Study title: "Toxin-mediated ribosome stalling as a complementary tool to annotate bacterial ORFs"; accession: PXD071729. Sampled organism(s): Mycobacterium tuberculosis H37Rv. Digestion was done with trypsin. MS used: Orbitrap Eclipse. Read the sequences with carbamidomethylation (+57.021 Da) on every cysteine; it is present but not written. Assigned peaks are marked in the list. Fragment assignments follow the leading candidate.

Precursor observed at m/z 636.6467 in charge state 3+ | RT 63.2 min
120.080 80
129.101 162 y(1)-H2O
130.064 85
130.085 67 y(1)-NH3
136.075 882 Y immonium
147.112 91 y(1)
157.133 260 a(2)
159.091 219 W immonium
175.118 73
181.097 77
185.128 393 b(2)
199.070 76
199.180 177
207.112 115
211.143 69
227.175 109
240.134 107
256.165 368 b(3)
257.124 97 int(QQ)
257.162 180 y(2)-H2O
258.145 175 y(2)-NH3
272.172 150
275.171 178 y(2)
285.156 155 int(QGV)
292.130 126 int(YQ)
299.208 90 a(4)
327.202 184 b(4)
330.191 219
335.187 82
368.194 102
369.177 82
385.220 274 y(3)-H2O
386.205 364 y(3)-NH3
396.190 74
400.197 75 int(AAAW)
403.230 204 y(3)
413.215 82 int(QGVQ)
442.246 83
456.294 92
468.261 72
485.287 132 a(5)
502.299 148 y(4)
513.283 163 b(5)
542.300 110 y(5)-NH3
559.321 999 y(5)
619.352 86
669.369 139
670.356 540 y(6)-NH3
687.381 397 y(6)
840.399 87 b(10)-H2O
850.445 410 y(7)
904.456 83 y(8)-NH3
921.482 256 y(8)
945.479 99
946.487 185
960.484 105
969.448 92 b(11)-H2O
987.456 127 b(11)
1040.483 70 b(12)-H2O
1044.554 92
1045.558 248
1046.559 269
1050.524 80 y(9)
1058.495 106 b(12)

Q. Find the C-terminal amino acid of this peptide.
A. That is lysine (K).

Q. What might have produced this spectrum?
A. LAAAWGGSGSEAYQGVQQK, probability 99%

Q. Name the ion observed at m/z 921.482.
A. m/z 921.482 is labelled y(8), which refers to the last 8 residues (AYQGVQQK), charge 1+.

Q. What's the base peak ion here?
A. At m/z 559.321 the ion is y(5), which denotes the last 5 residues (GVQQK), charge 1+.

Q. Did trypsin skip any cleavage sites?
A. Count: 0.

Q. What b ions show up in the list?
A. b2, b3, b4, b5, b11 and b12.